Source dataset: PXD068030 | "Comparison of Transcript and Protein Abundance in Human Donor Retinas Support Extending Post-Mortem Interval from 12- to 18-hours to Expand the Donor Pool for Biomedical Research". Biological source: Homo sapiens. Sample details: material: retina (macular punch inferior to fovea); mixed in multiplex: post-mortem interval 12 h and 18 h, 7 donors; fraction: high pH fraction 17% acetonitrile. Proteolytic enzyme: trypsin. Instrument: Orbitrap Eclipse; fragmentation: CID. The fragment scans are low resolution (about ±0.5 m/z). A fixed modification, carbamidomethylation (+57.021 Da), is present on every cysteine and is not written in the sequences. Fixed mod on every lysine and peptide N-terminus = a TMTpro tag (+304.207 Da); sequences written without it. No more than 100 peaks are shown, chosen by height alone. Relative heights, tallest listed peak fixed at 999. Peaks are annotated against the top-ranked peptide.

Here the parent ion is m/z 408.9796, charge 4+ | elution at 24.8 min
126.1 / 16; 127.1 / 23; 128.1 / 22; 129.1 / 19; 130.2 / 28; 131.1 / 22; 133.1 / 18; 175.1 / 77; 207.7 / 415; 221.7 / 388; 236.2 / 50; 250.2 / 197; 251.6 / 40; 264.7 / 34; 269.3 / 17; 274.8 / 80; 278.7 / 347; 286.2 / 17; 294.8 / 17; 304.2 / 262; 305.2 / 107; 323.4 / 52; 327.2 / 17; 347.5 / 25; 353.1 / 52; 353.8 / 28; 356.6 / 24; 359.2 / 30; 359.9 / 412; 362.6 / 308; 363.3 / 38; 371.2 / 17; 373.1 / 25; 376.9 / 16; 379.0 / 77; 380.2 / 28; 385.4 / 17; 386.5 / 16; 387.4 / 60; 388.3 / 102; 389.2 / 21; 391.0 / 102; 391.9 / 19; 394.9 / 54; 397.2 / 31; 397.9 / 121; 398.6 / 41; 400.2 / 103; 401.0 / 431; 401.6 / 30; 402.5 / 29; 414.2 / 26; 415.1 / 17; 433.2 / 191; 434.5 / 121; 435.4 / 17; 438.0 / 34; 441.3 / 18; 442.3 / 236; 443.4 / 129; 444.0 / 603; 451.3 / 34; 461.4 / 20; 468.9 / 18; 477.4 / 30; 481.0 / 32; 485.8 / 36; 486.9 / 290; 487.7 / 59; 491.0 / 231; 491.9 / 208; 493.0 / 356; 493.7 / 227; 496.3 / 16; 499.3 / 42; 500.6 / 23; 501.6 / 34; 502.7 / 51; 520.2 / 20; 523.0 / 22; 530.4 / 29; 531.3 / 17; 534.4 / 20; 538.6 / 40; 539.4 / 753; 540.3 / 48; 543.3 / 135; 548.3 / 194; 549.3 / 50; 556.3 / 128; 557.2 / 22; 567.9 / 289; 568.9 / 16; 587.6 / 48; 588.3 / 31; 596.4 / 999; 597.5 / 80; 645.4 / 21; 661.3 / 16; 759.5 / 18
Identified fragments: y1+ (175.1), b1++ (221.7), b2++ (250.2), y4++ (274.8), b3++ (278.7), y2+ (304.2), y6+++ (359.9), b5+++ (362.6), y8+++ (397.9), b6+++ (401.0), y3+ (433.2), b1+ (442.3), b7+++ (444.0), y5++ (491.0), b2+ (499.3), y6++ (539.4), b5++ (543.3), y4+ (548.3), y4+ isotope (549.3), b3+ (556.3), b3+ isotope (557.2), y7++ (567.9), y8++ (596.4)
Peptide call: HGGPKDEER - confident, 99%
Modified residues: only the fixed ones
Theoretical neutral mass: 1631.8877 Da
Precursor error: +1.0 ppm
Intensity explained: 61%
From protein: Superoxide dismutase [Cu-Zn] (SOD1, P00441)
Position in protein: 72-80
Protein's organism: Homo sapiens